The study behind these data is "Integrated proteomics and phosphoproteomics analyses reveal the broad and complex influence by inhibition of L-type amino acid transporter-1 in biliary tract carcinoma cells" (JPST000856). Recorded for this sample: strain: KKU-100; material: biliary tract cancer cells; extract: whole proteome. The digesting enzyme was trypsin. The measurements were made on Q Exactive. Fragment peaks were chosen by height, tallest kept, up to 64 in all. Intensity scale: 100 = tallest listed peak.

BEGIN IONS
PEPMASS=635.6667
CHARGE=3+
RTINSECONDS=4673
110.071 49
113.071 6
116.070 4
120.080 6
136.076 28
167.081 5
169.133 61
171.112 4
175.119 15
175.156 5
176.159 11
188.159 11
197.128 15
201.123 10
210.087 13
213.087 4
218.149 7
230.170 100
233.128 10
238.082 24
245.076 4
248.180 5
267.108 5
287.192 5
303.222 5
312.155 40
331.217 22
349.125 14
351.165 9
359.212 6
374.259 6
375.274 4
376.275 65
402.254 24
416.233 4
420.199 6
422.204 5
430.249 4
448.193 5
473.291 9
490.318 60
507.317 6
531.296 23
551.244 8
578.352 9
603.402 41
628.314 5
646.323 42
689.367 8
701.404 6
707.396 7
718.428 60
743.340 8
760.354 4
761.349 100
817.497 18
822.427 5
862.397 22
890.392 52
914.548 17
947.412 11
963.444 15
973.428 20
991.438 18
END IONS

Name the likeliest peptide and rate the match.
(tmt)-TAEDDETPVDLNK(tmt) [very strong, 99%]

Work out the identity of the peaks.
169.133 is int. PV-CO; 197.128 is int. PV; 230.170 is whole tag; 245.076 is int. ED; 303.222 is a1; 312.155 is int. PVD; 331.217 is b1; 374.259 is a2; 376.275 is y1; 402.254 is b2; 473.291 is y2-NH3; 490.318 is y2; 531.296 is b3; 603.402 is y3; 628.314 is b4-H2O; 646.323 is b4; 701.404 is y4-NH3; 718.428 is y4; 743.340 is b5-H2O; 761.349 is b5; 817.497 is y5; 862.397 is a6; 890.392 is b6; 914.548 is y6; 963.444 is a7; 973.428 is b7-H2O; 991.438 is b7

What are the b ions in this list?
b1, b2, b3, b4, b5, b6 and b7.